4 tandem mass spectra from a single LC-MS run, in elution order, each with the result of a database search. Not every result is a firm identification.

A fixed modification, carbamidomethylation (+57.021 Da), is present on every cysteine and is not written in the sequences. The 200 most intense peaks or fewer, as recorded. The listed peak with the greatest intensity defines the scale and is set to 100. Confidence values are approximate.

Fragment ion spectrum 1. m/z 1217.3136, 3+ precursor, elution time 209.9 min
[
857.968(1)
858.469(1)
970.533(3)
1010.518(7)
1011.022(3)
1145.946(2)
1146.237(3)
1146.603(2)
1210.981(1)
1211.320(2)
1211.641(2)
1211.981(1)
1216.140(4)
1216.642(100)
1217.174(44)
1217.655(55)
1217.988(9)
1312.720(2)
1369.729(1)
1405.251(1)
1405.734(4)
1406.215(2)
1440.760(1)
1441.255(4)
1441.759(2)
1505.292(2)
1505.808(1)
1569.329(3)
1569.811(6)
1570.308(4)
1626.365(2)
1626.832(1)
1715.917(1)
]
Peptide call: VLGQLEQAADLFSHAQPKPMTSVDILAGGRDALAK with an M+2 precursor
Estimated probability: 0.30
Runners-up: VLGQLEQAADLFSHAQ(deam)PKPMTSVDILAGGRDALAK with an M+1 precursor (0.15); VLGQLEQ(deam)AADLFSHAQPKPMTSVDILAGGRDALAK with an M+1 precursor (0.10)
Peak assignments (top candidate): [(857.968, "y17++"), (858.469, "y17++ iso1"), (970.533, "y19++"), (1210.981, "parent-NH3+++"), (1211.320, "parent-NH3+++ iso1"), (1369.729, "y26++"), (1405.251, "y27++"), (1440.760, "y28++"), (1441.255, "y28++ iso1"), (1441.759, "y28++ iso2"), (1569.329, "y30++"), (1715.917, "b33++")]

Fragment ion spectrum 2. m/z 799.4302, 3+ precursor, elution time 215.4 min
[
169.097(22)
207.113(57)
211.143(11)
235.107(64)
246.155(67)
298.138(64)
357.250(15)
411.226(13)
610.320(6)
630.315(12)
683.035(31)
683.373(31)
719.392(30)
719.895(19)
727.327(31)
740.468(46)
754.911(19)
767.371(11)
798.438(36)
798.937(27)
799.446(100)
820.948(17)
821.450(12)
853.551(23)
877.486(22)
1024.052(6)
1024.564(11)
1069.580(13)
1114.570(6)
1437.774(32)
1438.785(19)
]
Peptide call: SFLPAEIQAPIIVTFHAPTDAR with an M+2 precursor
Estimated probability: 0.90
Peak assignments: [(169.097, "int(PA)"), (207.113, "a2"), (211.143, "int(LP)"), (235.107, "b2"), (246.155, "y2"), (298.138, "int(PAE)"), (610.320, "int(PAEIQA)"), (630.315, "y6"), (683.035, "y19+++"), (683.373, "y19+++ iso1"), (719.392, "y13++"), (719.895, "y13++ iso1"), (754.911, "y14++"), (767.371, "y7"), (1024.052, "y19++"), (1114.570, "y10"), (1437.774, "y13"), (1438.785, "y13 iso1")]

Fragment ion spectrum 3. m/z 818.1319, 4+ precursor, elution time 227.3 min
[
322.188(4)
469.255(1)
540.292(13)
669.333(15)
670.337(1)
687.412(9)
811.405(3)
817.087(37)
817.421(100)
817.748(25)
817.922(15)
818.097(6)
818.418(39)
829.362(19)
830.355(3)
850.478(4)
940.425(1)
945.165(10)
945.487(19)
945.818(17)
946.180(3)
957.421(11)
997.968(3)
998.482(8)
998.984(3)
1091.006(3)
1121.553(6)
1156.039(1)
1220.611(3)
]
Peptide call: IDEKNMEGGNSLLLHLDDWEQCEAFFR with an M+3 precursor
Estimated probability: 0.90
Peak assignments: [(322.188, "y2"), (469.255, "y3"), (540.292, "y4"), (669.333, "y5"), (670.337, "y5 iso1"), (829.362, "y6"), (957.421, "y7"), (997.968, "b18++"), (1091.006, "b19++")]

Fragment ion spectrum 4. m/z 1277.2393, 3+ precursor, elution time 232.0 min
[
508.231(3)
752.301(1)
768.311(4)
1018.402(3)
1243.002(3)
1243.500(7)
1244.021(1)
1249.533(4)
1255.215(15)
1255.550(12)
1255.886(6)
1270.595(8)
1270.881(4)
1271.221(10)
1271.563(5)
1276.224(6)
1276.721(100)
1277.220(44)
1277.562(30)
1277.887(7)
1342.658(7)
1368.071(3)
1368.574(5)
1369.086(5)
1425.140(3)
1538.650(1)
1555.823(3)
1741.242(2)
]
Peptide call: SPYSMDANLLHISYEGGVLEDTWTEHEEDM(ox)WR with an M+3 precursor
Estimated probability: 0.55
Peak assignments: [(508.231, "y3"), (752.301, "b7"), (768.311, "y11++"), (1018.402, "y7"), (1243.002, "y20++"), (1243.500, "y20++ iso1"), (1276.224, "parent+++"), (1342.658, "b12"), (1368.071, "y22++"), (1368.574, "y22++ iso1"), (1369.086, "y22++ iso2")]

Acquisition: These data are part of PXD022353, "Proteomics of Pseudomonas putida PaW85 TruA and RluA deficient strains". Sampled organism(s): Pseudomonas putida KT2440. Conditions of this sample: strain: PaW85 (KT2440 isogenic); material: whole cells; genotype: truA deletion; medium: M9 glucose + casamino acids; time: mid-log phase. enzyme=trypsin. Instrument = LTQ Orbitrap XL.